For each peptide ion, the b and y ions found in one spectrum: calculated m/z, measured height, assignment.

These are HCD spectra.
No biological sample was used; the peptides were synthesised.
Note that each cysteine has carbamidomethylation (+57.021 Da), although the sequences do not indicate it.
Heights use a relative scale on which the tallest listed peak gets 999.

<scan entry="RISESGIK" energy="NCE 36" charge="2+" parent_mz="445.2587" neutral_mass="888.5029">
<peak_mz>147.113 260.197 270.192 404.250 486.267 573.299 630.321 743.405</peak_mz>
<RelativeIntensity>454 48 27 30 107 90 999 137</RelativeIntensity>
<ion>"y1" "y2" "b2" "y4" "b4" "b5" "b6" "b7"</ion>
</scan>

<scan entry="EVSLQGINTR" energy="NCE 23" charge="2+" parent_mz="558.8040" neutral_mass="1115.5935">
<peak_mz>175.119 229.118 276.167 316.150 344.690 390.210 401.233 429.234 444.749 494.283 503.294 557.293 560.315 614.314 688.374 727.398 801.458 888.490 942.489</peak_mz>
<RelativeIntensity>84 209 69 103 93 287 87 51 140 18 83 76 999 21 598 30 121 580 11</RelativeIntensity>
<ion>"y1" "b2" "y2" "b3" "y6++" "y3" "y7++" "b4" "y8++" "y9++" "y4" "b5" "y5" "b6" "y6" "b7" "y7" "y8" "b9"</ion>
</scan>

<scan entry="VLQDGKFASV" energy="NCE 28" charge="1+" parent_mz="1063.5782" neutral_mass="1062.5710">
<peak_mz>213.160 341.218 456.245 513.267 551.319 608.340 641.362 723.367 788.430 851.426 859.467 946.499 964.510</peak_mz>
<RelativeIntensity>83 207 188 163 152 434 392 322 999 184 903 410 162</RelativeIntensity>
<ion>"b2" "b3" "b4" "b5" "y5" "y6" "b6" "y7" "b7" "y8" "b8" "b9" "y9"</ion>
</scan>

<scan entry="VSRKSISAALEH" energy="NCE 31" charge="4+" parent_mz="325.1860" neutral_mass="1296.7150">
<peak_mz>156.077 187.108 199.605 235.124 279.672 285.119 336.214 343.209 379.730 398.203 415.248 469.241 471.304 558.336 671.420</peak_mz>
<RelativeIntensity>999 19 34 16 14 168 9 41 36 185 26 89 20 31 23</RelativeIntensity>
<ion>"y1" "b2" "y3++" "y4++" "b5++" "y2" "b6++" "b3" "b7++" "y3" "b8++" "y4" "b4" "b5" "b6"</ion>
</scan>

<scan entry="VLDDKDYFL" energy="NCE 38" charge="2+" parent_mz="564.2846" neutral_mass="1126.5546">
<peak_mz>132.102 213.160 279.170 685.356 686.336 849.399 915.409</peak_mz>
<RelativeIntensity>999 420 350 168 334 224 172</RelativeIntensity>
<ion>"y1" "b2" "y2" "y5" "b6" "b7" "y7"</ion>
</scan>

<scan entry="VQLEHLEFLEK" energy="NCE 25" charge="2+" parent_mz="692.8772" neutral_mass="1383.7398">
<peak_mz>147.113 228.134 276.155 341.218 389.239 458.250 470.261 498.761 522.772 536.308 555.303 579.314 607.320 619.824 643.343 665.350 720.404 778.435 849.446 915.493 996.515 1044.536 1109.599 1157.620 1238.642 1285.679</peak_mz>
<RelativeIntensity>251 999 222 245 103 74 121 30 41 196 24 595 134 20 389 171 144 228 157 396 154 350 160 695 169 12</RelativeIntensity>
<ion>"y1" "b2" "y2" "b3" "y3" "y7++" "b4" "b8++" "y8++" "y4" "b9++" "y9++" "b5" "b10++" "y10++" "y5" "b6" "y6" "b7" "y7" "b8" "y8" "b9" "y9" "b10" "y10"</ion>
</scan>

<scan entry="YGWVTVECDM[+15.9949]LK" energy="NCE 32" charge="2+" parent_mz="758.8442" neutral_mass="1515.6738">
<peak_mz>147.113 221.092 260.197 407.171 407.232 506.240 522.259 607.287 682.290 811.332 910.401 1011.449 1110.517 1353.618</peak_mz>
<RelativeIntensity>186 172 48 925 142 178 72 45 243 485 344 999 378 40</RelativeIntensity>
<ion>"y1" "b2" "y2" "b3" "y3" "b4" "y4" "b5" "y5" "y6" "y7" "y8" "y9" "y11"</ion>
</scan>

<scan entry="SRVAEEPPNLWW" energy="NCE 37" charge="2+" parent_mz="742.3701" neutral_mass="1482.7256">
<peak_mz>205.097 244.140 336.669 343.209 385.196 391.176 414.246 433.722 490.743 543.289 547.285 640.325 672.331 715.356 769.384 812.409 866.437 980.480 1093.564 1279.643</peak_mz>
<RelativeIntensity>104 63 16 23 130 121 59 50 36 312 122 78 999 15 115 93 7 762 399 44</RelativeIntensity>
<ion>"y1" "b2" "b6++" "b3" "b7++" "y2" "b4" "b8++" "b9++" "b5" "b10++" "b11++" "b6" "y5" "b7" "y6" "b8" "b9" "b10" "b11"</ion>
</scan>

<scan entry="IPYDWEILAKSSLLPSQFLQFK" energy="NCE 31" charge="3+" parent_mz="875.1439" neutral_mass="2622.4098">
<peak_mz>147.113 211.144 294.181 422.240 497.771 535.324 682.392 702.364 804.356 810.451 897.483 994.536 1107.620 1220.704 1394.768 1403.721</peak_mz>
<RelativeIntensity>97 131 133 89 375 65 110 59 202 82 122 999 172 64 95 135</RelativeIntensity>
<ion>"y1" "b2" "y2" "y3" "y8++" "y4" "y5" "b12++" "b6" "y6" "y7" "y8" "y9" "y10" "y12" "b12"</ion>
</scan>